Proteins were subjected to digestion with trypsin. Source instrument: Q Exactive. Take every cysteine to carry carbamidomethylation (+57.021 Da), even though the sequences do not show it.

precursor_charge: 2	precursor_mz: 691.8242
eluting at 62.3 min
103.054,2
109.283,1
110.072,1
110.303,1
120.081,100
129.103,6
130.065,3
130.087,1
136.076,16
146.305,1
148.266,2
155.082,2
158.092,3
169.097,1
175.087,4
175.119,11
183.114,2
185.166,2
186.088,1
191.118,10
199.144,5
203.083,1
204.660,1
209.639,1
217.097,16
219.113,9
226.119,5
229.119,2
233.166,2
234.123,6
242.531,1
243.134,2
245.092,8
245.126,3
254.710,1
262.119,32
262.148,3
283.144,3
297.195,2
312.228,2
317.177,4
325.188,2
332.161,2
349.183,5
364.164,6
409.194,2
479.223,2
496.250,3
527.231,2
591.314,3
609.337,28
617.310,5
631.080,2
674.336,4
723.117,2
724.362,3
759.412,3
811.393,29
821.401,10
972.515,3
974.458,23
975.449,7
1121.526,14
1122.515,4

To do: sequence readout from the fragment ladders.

For the precursor at m/z 691.8242 in charge state 2+, the neutral mass is 1381.634 Da.

The y ions, taken from the C-terminus, build up from water plus a proton (19.018):
y1 175.119: +156.101 = R
y2 262.148: +87.029 = S
y3 349.183: +87.035 = S
y4 496.250: +147.067 = F
y5 609.337: +113.087 = L/I
y6 724.362: +115.025 = D
y7 811.393: +87.031 = S
y8 974.458: +163.065 = Y
y9 1121.526: +147.068 = F
Taking the last y ion from MH+ leaves 261.12 = tentatively F + N, order unknown

What the steps support is [261.12 Da]FYSDLFSSR; they leave the rest open. I and L are not distinguished.

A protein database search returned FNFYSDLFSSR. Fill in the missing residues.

261.12 Da is FN, whose residues add up to 261.111.
Whole peptide: calculated 1381.630 Da, measured 1381.634.

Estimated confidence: firm
Interpreted peaks:
y1: 175.119
y2: 262.148
y3: 349.183
y4: 496.250
y5: 609.337
y6: 724.362
y7: 811.393
y8: 974.458
y9: 1121.526
b2: 262.119
y1-NH3: 158.092
y2-NH3: 245.126
y3-NH3: 332.161
y4-NH3: 479.223
b2-NH3: 245.092
a2: 234.123
internal DL: 229.119
F immonium: 120.081
Y immonium: 136.076